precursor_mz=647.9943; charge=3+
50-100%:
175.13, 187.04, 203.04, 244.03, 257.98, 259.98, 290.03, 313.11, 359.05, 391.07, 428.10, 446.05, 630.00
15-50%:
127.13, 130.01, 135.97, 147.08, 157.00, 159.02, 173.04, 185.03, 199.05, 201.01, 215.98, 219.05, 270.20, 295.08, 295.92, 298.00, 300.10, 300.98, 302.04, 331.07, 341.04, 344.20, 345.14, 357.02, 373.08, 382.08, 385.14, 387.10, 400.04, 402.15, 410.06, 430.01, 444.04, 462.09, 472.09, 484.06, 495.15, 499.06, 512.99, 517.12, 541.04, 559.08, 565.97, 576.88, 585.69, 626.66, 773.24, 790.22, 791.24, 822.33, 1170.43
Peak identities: 147.08 y1, 257.98 b2, 259.98 y2, 331.07 a3, 359.05 b3, 387.10 b7^2, 400.04 y6^2, 444.04 b8^2, 559.08 b5, 585.69 y10^2, 773.24 b7
Matches: {"RTTEATLNSLGIS[Phospho]EELK": 0.50, "RTTEATLNS[Phospho]LGISEELK": 0.35, "RTTEAT[Phospho]LNSLGISEELK": 0.10}

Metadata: Sample origin: Mus musculus. The spectra were recorded on Orbitrap Fusion Lumos. Fragment masses are of low resolution, good to about 0.5 m/z.